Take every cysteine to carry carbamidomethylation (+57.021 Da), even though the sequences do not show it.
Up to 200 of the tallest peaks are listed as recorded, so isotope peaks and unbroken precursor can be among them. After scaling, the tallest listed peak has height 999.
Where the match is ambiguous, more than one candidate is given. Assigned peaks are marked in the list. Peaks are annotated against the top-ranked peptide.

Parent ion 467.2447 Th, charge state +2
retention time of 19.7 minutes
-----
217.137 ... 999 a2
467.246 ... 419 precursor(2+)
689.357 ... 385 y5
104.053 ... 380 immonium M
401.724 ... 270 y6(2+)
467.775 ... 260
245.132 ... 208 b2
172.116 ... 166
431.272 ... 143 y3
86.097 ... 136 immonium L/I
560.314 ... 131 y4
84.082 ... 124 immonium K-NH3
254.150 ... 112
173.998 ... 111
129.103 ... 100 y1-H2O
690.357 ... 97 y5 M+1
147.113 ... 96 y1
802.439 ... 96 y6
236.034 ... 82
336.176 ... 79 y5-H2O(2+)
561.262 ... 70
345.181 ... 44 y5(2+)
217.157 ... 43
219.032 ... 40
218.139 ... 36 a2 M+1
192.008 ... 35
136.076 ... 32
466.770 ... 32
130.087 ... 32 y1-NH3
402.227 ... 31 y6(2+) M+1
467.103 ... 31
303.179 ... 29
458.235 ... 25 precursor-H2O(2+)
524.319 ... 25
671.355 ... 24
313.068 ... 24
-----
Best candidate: MLEEQRK (high, 99%)
Mods: none | Calculated mass: 932.4750 Da | Mass error: -0.1 ppm | Explained intensity: 77% | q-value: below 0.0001

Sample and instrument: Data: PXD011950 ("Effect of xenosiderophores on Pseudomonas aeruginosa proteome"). The sample comes from Pseudomonas aeruginosa PAO1. Sample conditions: strain: PAO1; material: cell lysate; medium: iron-starvation medium. Proteolytic enzyme: trypsin. The experiment used Q Exactive as its mass spectrometer.